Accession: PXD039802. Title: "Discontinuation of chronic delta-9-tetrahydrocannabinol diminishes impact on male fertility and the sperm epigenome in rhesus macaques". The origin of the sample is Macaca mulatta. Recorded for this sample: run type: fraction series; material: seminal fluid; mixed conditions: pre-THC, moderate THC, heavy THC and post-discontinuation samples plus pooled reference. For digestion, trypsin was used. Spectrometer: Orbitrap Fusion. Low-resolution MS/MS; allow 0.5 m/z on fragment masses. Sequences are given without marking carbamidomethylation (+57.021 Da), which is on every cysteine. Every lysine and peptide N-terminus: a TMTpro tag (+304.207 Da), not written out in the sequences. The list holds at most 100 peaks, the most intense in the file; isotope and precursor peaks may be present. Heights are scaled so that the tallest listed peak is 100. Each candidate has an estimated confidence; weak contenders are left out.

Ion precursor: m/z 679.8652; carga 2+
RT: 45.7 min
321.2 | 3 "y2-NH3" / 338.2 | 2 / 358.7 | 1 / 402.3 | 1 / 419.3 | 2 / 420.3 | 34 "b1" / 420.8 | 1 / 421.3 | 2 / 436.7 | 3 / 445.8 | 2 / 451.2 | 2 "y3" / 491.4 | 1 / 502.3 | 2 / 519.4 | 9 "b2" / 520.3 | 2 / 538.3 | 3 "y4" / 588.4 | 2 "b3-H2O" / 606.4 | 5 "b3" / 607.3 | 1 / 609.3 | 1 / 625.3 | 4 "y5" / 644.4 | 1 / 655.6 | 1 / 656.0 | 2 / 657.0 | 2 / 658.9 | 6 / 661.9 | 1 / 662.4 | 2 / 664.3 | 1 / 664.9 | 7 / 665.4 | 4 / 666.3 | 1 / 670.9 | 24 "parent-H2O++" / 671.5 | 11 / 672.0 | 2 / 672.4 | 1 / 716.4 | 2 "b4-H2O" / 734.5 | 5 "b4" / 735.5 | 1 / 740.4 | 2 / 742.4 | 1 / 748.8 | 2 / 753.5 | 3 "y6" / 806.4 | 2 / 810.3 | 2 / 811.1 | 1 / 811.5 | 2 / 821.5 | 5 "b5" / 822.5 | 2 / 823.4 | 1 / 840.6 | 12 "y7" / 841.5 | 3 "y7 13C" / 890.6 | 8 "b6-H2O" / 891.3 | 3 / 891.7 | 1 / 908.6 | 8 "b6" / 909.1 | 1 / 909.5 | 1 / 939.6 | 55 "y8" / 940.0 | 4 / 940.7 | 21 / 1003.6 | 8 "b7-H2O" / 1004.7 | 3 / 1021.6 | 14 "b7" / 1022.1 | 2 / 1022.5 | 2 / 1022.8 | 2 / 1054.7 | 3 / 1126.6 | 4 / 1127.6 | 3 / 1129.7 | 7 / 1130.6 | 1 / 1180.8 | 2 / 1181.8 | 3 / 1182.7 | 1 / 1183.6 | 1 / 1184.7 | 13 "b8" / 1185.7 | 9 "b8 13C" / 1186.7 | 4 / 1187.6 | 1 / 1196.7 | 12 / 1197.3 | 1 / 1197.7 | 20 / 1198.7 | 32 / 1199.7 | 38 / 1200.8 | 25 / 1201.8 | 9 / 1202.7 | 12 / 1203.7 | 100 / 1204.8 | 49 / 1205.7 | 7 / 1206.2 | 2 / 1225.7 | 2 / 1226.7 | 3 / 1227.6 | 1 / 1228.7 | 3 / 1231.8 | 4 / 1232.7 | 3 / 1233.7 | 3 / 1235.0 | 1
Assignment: DVSQSSIYR
How sure: 0.99
Modifications: only the fixed ones; Monoisotopic mass: 1357.7162 Da; Share of listed intensity explained: 32%; Bonds covered: 8 of 8; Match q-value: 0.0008; Order not shown by the fragments: none